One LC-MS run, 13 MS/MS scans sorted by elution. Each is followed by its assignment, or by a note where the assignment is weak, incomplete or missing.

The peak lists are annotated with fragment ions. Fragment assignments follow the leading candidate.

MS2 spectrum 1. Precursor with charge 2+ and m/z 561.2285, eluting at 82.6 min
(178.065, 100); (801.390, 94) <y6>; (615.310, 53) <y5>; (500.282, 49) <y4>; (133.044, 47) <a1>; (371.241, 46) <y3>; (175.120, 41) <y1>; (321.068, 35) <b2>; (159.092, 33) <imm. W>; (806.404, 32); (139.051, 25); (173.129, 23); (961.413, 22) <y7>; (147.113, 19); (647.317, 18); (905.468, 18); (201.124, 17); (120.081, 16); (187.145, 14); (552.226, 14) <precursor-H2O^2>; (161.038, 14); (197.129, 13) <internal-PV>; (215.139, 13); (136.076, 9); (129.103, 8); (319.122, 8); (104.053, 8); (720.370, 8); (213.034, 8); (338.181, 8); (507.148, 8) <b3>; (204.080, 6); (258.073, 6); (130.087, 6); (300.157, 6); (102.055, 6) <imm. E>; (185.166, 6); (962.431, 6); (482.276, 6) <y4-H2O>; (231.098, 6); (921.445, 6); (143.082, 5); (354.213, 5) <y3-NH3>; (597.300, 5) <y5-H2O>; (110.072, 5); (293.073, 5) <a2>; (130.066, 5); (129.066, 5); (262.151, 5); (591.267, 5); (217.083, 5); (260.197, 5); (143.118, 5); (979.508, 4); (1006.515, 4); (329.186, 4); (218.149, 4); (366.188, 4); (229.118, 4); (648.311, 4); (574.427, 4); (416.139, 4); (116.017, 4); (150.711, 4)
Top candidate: C[Carbamidomethyl]C[Carbamidomethyl]WDEPVR
Reliability: 90%

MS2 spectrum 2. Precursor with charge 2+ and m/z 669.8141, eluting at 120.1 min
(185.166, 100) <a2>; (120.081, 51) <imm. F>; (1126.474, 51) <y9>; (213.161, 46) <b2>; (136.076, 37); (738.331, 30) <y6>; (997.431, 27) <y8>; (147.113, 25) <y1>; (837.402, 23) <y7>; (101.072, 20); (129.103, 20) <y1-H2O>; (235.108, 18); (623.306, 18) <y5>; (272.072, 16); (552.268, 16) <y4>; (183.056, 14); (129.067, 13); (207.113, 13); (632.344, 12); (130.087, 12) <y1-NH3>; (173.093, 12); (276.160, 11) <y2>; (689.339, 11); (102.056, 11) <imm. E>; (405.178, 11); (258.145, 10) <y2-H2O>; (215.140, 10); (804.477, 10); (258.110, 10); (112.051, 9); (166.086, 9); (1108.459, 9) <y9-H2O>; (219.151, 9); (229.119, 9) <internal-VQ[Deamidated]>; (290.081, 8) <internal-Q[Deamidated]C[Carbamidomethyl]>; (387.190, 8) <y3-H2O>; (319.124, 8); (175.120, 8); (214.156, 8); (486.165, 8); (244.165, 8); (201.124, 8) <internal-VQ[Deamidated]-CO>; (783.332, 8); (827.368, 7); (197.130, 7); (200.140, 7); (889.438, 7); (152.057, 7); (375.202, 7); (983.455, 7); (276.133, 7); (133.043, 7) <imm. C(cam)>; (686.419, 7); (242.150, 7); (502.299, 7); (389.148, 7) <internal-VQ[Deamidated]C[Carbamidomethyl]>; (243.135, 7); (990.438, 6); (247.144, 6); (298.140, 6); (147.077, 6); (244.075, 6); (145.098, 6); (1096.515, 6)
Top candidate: LVQ[Deamidated]C[Carbamidomethyl]VDAFEEK
Reliability: 99%

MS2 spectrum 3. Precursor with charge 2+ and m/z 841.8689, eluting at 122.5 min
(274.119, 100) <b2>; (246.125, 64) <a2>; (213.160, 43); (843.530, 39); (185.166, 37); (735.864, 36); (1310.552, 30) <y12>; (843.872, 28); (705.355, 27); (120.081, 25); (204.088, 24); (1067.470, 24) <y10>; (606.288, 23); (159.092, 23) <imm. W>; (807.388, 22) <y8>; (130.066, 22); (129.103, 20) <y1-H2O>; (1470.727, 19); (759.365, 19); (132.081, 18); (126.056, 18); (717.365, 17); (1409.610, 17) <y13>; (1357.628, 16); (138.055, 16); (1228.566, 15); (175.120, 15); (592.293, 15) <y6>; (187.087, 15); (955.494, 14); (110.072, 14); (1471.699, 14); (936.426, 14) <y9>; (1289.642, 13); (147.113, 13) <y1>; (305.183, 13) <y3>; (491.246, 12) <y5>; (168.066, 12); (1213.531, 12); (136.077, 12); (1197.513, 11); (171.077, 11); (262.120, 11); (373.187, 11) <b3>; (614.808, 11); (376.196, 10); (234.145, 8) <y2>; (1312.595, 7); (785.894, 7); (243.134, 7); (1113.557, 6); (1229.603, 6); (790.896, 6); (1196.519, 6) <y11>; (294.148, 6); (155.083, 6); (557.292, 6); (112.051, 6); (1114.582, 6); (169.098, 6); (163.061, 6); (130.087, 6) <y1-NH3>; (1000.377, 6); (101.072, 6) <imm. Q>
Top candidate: SWVNQ[Deamidated]MESQTGEASK
Reliability: 80%
Other possibilities: SWVN[Deamidated]QMESQTGEASK (20%)
Too few site-determining ions to place the modification firmly.

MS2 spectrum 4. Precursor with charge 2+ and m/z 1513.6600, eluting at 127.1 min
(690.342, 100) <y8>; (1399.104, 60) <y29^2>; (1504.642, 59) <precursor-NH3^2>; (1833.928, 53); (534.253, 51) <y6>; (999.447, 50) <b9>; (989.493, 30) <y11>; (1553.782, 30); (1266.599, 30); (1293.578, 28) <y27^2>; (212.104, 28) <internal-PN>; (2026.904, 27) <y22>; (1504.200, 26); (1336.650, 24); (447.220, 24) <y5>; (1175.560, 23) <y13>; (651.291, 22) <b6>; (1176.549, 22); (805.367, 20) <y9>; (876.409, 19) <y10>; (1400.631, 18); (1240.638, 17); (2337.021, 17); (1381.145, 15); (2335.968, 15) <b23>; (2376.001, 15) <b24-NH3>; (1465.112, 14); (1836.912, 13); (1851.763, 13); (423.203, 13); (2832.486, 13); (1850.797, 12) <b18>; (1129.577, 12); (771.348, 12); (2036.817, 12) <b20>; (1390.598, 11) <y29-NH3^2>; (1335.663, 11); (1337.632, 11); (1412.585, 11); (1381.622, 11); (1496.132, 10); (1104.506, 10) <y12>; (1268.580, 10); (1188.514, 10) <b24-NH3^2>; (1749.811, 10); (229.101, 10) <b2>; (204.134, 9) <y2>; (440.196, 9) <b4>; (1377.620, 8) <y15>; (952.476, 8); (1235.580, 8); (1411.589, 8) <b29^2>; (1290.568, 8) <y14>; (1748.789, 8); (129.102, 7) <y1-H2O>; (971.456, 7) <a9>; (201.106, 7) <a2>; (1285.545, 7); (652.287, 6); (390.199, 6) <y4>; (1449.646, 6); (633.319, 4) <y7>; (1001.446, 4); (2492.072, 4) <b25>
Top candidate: PMPNPNPNHPSSSGSFSDADLADGVSGGEGK via the M+1 peak
Reliability: 90%

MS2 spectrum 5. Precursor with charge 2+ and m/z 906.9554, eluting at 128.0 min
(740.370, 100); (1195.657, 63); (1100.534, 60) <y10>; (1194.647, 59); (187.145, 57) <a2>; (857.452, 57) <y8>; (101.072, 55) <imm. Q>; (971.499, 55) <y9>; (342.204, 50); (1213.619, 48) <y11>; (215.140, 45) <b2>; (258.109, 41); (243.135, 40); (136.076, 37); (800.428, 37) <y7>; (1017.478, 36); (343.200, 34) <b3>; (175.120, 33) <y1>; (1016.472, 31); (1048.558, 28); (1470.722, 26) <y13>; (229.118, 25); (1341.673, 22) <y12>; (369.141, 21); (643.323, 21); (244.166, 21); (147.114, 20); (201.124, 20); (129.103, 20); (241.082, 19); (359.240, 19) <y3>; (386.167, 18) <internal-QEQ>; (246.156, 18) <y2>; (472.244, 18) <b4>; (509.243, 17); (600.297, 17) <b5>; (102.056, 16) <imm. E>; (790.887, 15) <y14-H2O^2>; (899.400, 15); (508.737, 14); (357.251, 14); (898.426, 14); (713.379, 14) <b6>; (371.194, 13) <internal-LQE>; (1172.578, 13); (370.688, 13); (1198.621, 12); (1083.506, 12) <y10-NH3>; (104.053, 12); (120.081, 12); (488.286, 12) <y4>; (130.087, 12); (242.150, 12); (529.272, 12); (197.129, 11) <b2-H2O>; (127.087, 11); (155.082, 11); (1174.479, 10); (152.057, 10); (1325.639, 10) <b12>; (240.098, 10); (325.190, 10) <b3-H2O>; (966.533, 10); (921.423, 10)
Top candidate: TLQEQLENGPNTQ[Deamidated]LAR
Reliability: 90%
Other possibilities: TLQEQLENGPN[Deamidated]TQLAR (5%)
Too few site-determining ions to place the modification firmly.

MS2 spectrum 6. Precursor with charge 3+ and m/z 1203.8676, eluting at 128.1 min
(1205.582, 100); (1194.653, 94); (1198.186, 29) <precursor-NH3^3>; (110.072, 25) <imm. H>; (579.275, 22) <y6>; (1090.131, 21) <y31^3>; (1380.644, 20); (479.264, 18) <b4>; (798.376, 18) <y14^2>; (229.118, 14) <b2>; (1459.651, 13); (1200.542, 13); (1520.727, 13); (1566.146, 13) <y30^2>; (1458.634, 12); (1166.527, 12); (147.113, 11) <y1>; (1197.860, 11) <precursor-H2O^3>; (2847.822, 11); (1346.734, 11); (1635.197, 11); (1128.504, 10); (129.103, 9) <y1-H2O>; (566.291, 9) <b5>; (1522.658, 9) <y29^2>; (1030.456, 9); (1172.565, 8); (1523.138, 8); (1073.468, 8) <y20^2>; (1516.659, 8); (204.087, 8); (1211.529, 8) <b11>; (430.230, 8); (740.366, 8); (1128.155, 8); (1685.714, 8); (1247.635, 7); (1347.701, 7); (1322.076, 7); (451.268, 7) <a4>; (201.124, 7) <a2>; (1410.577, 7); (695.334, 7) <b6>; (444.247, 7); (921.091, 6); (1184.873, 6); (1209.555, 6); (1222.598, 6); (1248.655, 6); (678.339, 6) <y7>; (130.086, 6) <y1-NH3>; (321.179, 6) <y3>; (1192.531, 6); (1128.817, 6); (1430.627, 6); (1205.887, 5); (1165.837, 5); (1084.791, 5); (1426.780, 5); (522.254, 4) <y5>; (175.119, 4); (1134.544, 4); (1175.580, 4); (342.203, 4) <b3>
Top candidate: DLLHSEGSENEGPVSSSSSDC[Carbamidomethyl]RETEELVGSNSSK
Reliability: 90%

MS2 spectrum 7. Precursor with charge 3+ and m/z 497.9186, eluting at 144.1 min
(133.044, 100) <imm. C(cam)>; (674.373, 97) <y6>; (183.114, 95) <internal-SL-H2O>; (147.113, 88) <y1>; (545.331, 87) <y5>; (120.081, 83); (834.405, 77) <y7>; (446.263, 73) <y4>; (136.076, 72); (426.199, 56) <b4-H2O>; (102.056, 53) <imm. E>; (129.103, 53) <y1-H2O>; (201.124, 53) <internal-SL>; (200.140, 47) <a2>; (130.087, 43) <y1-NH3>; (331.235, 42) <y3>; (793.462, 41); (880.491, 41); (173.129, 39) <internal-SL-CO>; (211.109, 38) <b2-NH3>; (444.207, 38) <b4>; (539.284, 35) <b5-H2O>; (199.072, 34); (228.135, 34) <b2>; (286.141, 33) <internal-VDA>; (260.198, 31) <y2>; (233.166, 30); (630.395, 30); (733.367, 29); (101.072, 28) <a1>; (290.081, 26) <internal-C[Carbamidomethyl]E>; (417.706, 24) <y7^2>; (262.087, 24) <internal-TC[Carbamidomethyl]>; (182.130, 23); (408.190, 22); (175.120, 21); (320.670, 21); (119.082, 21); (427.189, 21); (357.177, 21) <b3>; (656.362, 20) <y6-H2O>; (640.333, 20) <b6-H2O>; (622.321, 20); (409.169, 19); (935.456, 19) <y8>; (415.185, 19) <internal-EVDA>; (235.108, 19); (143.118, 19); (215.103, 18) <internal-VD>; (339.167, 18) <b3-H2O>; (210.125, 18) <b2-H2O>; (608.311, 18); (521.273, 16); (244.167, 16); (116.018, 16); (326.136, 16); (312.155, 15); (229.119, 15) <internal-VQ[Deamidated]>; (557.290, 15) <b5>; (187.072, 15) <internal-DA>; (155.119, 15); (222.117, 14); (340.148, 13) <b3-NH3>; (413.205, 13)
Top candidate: QVQ[Deamidated]SLTC[Carbamidomethyl]EVDALK
Reliability: 90%
Other possibilities: Q[Deamidated]VQSLTC[Carbamidomethyl]EVDALK (10%)
Too few site-determining ions to place the modification firmly.

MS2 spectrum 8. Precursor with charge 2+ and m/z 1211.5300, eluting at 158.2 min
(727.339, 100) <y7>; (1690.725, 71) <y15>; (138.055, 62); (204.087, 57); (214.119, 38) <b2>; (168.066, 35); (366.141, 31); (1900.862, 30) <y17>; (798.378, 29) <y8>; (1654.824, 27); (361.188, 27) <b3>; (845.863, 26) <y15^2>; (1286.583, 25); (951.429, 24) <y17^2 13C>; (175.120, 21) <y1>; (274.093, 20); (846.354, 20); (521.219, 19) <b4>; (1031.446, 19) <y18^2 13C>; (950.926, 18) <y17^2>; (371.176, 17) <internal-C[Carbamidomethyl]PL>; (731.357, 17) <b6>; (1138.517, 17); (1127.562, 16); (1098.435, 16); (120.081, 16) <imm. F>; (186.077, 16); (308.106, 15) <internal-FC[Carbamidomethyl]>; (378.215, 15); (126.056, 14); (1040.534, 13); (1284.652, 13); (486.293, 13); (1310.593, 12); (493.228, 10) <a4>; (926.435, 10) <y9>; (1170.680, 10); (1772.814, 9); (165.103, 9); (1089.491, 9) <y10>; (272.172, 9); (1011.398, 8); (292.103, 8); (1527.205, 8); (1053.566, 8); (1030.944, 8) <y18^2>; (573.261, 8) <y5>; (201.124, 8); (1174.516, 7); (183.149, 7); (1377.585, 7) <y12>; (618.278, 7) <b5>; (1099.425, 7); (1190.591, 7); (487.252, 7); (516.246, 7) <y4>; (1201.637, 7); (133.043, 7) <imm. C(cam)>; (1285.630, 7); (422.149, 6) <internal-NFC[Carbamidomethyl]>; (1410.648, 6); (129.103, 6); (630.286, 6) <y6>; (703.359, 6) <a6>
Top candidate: VNFC[Carbamidomethyl]PLPSEQC[Carbamidomethyl]YQAPGGPEDR via the M+1 peak
Reliability: 90%

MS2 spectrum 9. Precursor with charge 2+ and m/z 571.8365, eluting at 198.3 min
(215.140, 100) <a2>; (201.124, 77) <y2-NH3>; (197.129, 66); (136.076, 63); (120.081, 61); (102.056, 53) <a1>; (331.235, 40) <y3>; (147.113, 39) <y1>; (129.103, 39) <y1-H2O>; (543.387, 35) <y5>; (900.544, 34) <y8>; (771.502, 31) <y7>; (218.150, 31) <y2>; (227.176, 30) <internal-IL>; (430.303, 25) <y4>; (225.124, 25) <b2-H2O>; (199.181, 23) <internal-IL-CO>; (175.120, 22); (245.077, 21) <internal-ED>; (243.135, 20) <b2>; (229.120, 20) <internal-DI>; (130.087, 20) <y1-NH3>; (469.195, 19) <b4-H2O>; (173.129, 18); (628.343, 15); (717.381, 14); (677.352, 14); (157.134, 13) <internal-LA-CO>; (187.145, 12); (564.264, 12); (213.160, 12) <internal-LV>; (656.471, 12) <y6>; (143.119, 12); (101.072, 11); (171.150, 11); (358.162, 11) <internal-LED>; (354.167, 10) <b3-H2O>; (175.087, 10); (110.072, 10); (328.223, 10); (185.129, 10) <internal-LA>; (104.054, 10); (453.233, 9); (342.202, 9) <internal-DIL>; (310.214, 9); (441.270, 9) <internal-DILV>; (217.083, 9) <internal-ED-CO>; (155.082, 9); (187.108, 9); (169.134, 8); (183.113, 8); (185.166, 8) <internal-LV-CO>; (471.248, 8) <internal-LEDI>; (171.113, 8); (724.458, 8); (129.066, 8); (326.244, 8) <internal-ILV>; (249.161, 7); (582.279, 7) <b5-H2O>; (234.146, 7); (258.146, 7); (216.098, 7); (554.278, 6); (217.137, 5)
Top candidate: Q[Deamidated]LEDILVLAK
Reliability: 99%

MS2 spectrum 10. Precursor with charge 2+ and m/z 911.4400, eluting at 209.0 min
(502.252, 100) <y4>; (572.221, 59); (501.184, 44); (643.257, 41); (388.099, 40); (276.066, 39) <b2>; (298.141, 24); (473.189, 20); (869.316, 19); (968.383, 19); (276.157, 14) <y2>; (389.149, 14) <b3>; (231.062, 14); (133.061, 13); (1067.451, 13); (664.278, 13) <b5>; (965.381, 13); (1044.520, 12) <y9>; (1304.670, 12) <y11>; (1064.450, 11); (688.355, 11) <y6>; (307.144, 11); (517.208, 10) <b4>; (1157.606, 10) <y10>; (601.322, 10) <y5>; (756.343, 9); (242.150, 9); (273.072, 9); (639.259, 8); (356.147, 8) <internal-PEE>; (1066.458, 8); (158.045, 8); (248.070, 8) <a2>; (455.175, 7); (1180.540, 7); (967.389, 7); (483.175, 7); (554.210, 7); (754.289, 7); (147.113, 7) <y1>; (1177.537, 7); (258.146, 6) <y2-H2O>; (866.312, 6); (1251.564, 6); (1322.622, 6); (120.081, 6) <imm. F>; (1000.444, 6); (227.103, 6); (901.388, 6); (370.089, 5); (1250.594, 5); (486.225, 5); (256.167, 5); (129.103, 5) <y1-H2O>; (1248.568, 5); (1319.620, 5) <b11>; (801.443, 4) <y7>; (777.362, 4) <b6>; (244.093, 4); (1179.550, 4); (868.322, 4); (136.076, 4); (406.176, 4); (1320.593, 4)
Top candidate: DC[Carbamidomethyl]LQFIDQLSVPEEK via the M+1 peak
Reliability: 90%

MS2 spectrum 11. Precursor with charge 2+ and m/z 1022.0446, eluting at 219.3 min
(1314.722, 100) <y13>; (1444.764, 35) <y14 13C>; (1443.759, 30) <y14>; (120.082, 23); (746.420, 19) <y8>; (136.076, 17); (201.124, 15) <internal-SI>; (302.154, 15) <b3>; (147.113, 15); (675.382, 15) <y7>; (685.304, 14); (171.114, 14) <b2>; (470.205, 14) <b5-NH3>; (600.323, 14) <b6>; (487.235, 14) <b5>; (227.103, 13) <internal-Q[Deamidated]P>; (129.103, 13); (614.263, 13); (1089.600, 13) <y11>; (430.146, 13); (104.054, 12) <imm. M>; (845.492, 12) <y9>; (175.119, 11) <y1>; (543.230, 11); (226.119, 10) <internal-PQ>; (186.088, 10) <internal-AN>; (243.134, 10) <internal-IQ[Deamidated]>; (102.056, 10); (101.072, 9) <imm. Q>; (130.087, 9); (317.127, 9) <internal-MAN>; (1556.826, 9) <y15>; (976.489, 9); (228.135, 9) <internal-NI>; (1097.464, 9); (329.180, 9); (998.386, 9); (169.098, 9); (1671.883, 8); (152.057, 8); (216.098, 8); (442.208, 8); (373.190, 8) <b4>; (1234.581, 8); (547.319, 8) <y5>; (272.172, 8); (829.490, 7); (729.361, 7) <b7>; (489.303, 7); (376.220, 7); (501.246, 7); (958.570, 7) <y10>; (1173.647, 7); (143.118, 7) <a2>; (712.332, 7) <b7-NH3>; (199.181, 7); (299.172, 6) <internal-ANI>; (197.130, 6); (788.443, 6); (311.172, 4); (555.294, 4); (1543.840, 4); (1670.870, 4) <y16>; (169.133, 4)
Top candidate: VAMANIQ[Deamidated]PQMLVAGATSIAR
Reliability: 99%

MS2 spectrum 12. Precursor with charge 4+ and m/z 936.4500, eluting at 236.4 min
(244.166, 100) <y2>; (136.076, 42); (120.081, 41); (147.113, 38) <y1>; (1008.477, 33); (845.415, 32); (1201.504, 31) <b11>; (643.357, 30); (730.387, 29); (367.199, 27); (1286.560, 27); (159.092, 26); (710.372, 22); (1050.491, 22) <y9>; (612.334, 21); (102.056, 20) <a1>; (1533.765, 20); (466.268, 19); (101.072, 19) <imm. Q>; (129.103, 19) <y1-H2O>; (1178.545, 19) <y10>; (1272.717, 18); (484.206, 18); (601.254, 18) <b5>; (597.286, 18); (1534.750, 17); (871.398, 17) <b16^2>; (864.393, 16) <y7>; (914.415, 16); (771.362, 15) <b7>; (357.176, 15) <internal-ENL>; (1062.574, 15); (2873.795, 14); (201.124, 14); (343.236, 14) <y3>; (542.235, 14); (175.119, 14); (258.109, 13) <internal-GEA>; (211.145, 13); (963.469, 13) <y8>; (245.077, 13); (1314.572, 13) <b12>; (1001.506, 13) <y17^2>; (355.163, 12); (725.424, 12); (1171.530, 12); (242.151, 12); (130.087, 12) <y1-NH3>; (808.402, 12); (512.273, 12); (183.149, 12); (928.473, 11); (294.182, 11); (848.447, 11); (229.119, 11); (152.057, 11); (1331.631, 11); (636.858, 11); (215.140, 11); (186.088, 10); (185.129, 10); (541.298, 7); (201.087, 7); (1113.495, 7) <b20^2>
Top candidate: EERGEAVDEGEIAENLPEQ[Deamidated]EILIQSVC[Carbamidomethyl]ETMVPK
Reliability: 70%
Other possibilities: EERGEAVDEGEIAENLPEQEILIQSVC[Carbamidomethyl]ETMVPK via the M+1 peak (15%)
A deamidated peptide is hard to tell from a heavier isotope of the unmodified one.

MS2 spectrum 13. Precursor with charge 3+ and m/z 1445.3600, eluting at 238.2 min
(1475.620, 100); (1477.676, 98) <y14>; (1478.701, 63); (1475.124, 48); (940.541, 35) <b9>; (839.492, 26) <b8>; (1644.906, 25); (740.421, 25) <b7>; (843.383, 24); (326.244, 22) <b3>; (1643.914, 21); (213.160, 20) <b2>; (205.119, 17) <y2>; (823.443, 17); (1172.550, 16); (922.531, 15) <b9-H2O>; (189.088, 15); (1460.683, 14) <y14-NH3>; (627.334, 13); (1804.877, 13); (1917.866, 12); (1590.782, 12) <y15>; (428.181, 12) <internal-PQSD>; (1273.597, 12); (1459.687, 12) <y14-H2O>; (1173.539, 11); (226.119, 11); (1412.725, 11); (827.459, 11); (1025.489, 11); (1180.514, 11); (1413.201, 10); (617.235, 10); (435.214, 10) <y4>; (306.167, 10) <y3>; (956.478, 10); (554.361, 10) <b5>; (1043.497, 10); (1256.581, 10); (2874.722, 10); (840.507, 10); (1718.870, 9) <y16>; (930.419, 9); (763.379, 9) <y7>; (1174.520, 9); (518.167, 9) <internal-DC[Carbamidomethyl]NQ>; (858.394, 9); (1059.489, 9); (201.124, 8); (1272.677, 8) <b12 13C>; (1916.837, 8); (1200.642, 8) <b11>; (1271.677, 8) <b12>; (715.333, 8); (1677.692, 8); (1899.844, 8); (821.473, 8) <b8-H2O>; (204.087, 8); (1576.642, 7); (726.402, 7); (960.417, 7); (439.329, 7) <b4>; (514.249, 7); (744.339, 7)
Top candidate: VLLLDGEVTPYANTNNNAVDC[Carbamidomethyl]NQVQLPQSDSSLQSLETSV via the M+1 peak
Reliability: 15%
Other possibilities: VLLLDGEVTPYANTNNNAVDC[Carbamidomethyl]NQVQLPQ[Deamidated]SDSSLQSLETSV (10%); VLLLDGEVTPYANTNNN[Deamidated]AVDC[Carbamidomethyl]NQVQLPQSDSSLQSLETSV (10%); VLLLDGEVTPYANTN[Deamidated]NNAVDC[Carbamidomethyl]NQVQLPQSDSSLQSLETSV (10%)

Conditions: Origin (species): Homo sapiens. Experimental condition: material: cells; extract: HLA class I bound peptides (immunoprecipitation); fraction: SCX fraction 1. Precursor fragmentation: HCD.